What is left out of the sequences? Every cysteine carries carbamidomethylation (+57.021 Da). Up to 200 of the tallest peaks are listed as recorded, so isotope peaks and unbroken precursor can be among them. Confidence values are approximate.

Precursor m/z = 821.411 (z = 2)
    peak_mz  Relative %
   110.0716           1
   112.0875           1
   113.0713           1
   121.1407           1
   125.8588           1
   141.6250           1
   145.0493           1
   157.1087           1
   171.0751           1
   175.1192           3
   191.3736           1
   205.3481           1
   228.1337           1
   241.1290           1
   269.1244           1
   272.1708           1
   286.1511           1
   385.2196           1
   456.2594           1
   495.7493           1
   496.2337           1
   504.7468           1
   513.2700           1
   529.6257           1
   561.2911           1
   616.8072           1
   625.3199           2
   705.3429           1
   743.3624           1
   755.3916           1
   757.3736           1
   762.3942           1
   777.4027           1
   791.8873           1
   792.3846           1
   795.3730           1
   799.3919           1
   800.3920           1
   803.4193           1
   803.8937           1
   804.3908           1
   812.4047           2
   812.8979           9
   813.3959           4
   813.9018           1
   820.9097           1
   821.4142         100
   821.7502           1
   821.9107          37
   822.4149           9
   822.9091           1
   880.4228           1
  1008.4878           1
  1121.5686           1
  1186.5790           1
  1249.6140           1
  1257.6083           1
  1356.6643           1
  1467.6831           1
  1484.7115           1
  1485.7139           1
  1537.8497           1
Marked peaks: y1 175.1192 | y6 762.3942 | y10 1186.5790 | y11 1257.6083 | y12 1356.6643 | y13 1485.7139 | y13^2 743.3624 | b2 286.1511 | b3 385.2196 | b4 456.2594 | b5 513.2700 | b8 880.4228 | b9 1008.4878 | b9^2 504.7468 | b10 1121.5686 | b10^2 561.2911 | b11 1249.6140 | b11^2 625.3199 | b13 1467.6831 | y1-H2O 157.1087 | b2-NH3 269.1244 | b9-H2O^2 495.7493 | b9-NH3^2 496.2337 | b11-NH3^2 616.8072 | precursor-H2O^2 812.4047 | precursor-NH3^2 812.8979 | precursor^2 821.4142 | internal VAG 228.1337 | imm H 110.0716 | imm R-NH3 112.0875 | precursor-NH3^2+i 813.3959 | precursor-NH3^2+2i 813.9018 | precursor^2+i 821.9107 | precursor^2+2i 822.4149 | precursor^2+3i 822.9091
Sequence: REVAGHTEQLQMSR - 0.99
Elemental formula: C66H112N24O23S; Monoisotopic mass: 1640.8053 Da; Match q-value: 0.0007; Source protein: Keratin, type I cytoskeletal 19 (KRT19, P08727); Location: 280-293; Protein's organism: Homo sapiens; Neutral mass: 1640.807 Da; Termini: one end was not made by the enzyme; Order taken from the database: H6-E8, M12-S13

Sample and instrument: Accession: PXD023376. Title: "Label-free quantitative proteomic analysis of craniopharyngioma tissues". The sample analysed here came from Homo sapiens. Conditions of this sample: material: tumor tissue; clinical group: papillary craniopharyngioma. Enzyme used for proteolysis: trypsin. Spectra from Q Exactive Plus, fragmentation method HCD.